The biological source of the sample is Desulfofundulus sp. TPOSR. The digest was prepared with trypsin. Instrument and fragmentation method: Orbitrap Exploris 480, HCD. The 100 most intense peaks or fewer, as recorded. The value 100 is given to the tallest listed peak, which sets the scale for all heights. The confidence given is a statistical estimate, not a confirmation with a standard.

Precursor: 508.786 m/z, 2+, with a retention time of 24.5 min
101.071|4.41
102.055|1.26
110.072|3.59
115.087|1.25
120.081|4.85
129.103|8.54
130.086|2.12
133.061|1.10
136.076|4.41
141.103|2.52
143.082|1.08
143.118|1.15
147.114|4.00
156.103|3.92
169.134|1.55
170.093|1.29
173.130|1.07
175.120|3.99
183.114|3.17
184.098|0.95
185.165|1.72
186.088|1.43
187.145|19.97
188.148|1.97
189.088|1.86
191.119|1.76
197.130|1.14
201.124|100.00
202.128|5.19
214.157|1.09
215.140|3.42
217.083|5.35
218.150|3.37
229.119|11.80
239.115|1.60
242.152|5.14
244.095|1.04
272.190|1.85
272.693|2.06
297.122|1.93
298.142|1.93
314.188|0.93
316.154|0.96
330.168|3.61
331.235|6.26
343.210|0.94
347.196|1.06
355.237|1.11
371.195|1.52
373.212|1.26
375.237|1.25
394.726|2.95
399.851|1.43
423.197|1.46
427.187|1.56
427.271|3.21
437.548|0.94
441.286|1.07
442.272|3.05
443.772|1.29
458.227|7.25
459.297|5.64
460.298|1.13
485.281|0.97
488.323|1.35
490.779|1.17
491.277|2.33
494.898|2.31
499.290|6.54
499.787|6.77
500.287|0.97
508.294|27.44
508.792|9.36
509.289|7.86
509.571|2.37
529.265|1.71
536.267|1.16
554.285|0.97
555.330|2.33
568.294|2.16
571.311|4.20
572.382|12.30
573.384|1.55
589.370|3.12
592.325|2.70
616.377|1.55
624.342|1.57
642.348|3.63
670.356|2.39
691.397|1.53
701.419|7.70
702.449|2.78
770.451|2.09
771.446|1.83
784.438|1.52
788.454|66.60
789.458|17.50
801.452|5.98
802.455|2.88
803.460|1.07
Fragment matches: y1 +K = 147.114 | y2 +A = 218.150 | y3 +L = 331.235 | y4 +Q = 459.297 | y5 +I = 572.382 | y6 +E = 701.419 | y7 +S = 788.454 | y7²⁺ = 394.726 | b2 +DI = 229.119 | b3 +S = 316.154 | y1-H2O = 129.103 | y1-NH3 = 130.086 | y4-H2O = 441.286 | y4-NH3 = 442.272 | y7-H2O = 770.451 | b3-H2O = 298.142 | b4-H2O = 427.187 | a2 = 201.124 | precursor-H2O²⁺ = 499.787 | int SE-CO = 189.088 | int IQ-CO = 214.157 | int SE = 217.083 | int IQ = 242.152 | int ISE = 330.168 | int IQL = 355.237 | int EIQ = 371.195 | int SEIQ = 458.227 | Q immonium = 101.071 | E immonium = 102.055 | a2 isotope = 202.128 | y4 isotope = 460.298 | precursor-H2O²⁺ isotope = 500.287 | y5 isotope = 573.384 | y7 isotope = 789.458
Plausible peptides:
- DISEIQLAK, 99%
Calculated monoisotopic mass: 1015.5550 Da; Share of listed intensity explained: 61%; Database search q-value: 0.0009; Observed mass: 1015.557 Da